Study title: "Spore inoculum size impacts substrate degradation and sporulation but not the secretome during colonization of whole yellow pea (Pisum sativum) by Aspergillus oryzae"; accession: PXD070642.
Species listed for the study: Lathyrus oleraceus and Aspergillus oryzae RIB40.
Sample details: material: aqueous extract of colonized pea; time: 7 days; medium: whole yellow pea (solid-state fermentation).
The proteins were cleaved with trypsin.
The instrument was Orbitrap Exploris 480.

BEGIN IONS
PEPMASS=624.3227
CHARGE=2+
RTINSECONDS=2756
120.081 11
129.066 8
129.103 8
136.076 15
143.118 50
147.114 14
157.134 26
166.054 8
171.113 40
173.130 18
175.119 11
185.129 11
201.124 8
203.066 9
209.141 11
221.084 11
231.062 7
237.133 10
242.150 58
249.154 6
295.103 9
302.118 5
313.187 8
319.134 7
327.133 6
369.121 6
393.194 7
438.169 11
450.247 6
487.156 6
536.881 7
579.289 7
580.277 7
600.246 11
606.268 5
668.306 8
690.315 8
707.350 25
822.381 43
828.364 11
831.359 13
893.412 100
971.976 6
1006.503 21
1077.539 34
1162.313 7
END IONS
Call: GIAIADQEFQR
Assignment confidence: 0.99
PTMs: none
Chemical formula: C54H86N16O18
Theoretical neutral mass: 1246.6306 Da
Precursor error: +0.2 ppm
Bond coverage: 8 of 10
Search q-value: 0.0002
Organism: Aspergillus oryzae
Precursor neutral mass: 1246.631 Da
Order not fixed by the main ion series: G1-I2, F9-Q10
Fragment matches: 120.081 immonium F, 143.118 a2, 157.134 int. IA-CO, 171.113 b2, 175.119 y1, 185.129 int. IA, 242.150 b3, 450.247 y3, 579.289 y4, 690.315 y5-NH3, 707.350 y5, 822.381 y6, 893.412 y7, 1006.503 y8, 1077.539 y9